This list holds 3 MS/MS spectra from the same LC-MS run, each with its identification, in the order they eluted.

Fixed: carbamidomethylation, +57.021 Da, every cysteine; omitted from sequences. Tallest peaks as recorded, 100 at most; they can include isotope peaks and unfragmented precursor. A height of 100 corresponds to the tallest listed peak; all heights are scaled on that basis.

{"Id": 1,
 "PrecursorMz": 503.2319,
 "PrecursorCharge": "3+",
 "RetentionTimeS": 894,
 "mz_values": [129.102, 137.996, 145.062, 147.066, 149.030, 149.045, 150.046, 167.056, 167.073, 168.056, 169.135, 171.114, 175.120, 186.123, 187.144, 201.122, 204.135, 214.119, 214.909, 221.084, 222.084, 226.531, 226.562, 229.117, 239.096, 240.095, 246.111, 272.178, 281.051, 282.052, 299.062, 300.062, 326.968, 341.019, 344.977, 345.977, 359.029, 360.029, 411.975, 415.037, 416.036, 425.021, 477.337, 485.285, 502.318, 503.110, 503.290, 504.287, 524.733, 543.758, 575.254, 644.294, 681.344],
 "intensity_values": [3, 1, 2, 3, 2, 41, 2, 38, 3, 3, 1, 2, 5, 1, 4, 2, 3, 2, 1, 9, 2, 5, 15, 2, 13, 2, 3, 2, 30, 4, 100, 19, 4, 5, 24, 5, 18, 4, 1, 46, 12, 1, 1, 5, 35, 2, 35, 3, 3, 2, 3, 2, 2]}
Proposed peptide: SGTLTSSETAHNM(ox)R, probable
Modified residues: oxidation on M13 | Error: +0.4 ppm | Intensity explained: 4%
Peak annotations:
175.12,y1
644.29,y5
524.73,y9 2+
575.25,y10 2+
145.06,b2
246.11,b3
681.34,y6-CH4SO

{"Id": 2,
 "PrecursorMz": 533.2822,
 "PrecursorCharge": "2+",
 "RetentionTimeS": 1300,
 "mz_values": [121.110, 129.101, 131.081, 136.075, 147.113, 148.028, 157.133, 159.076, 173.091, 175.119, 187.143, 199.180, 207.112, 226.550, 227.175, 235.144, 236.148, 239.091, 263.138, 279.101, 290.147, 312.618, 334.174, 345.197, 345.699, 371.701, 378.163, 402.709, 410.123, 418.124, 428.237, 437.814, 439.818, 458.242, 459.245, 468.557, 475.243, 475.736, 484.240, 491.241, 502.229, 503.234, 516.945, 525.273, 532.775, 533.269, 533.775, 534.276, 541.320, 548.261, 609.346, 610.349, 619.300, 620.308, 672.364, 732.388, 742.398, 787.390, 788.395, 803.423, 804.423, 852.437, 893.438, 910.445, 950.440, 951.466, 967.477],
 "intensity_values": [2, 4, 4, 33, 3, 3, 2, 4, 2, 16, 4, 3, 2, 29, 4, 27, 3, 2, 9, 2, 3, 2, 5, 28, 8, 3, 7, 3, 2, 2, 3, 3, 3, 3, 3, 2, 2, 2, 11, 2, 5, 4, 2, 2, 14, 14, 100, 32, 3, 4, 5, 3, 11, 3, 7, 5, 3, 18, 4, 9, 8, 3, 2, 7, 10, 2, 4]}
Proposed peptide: VYAIAGSQEK, secure
Modified residues: none | Error: -0.4 ppm | Intensity explained: 24%
Peak annotations:
147.11,y1
491.24,y4
548.26,y5
619.30,y6
732.39,y7
803.42,y8
263.14,b2
334.17,b3
129.10,y1-H2O
475.24,y9-NH3 2+
235.14,a2
136.08,Imm-Y
236.15,a2 13C
620.31,y6 13C
804.42,y8 13C

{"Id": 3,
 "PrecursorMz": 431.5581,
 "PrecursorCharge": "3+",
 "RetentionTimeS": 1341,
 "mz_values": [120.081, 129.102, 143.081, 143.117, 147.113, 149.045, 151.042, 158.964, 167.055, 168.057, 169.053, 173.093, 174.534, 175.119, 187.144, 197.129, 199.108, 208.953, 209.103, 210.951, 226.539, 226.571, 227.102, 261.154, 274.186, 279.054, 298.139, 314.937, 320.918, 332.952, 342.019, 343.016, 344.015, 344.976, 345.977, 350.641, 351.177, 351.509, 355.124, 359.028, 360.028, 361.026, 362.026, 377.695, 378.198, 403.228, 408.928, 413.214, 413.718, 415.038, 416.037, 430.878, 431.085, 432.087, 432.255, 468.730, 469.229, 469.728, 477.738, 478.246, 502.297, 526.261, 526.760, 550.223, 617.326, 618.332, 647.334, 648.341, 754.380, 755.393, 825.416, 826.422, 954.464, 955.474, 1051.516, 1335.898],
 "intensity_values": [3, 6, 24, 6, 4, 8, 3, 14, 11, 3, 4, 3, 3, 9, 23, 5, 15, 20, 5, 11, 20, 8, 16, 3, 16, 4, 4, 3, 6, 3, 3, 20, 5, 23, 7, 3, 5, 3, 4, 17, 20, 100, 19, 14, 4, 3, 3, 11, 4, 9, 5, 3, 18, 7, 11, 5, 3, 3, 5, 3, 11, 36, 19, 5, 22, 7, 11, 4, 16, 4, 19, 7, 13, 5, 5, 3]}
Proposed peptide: AAVPEAHDVEVR, secure
Modified residues: none | Error: +0.3 ppm | Intensity explained: 35%
Peak annotations:
175.12,y1
274.19,y2
403.23,y3
502.30,y4
617.33,y5
754.38,y6
377.70,y6 2+
825.42,y7
413.21,y7 2+
954.46,y8
477.74,y8 2+
1051.52,y9
526.26,y9 2+
351.18,y9 3+
143.08,b2
468.73,y8-H2O 2+
298.14,internal-PEA
550.22,internal-PEAHD
351.51,y9 3+ 13C
378.20,y6 2+ 13C
413.72,y7 2+ 13C
469.23,y8-H2O 2+ 13C
469.73,y8-H2O 2+ 13C2
526.76,y9 2+ 13C
618.33,y5 13C
826.42,y7 13C
955.47,y8 13C

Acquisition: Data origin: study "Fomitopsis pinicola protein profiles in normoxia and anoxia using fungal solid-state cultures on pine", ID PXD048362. The origin of the sample is Fomitopsis pinicola. Cleaved with trypsin. Tandem mass spectra were obtained on Orbitrap Exploris 480.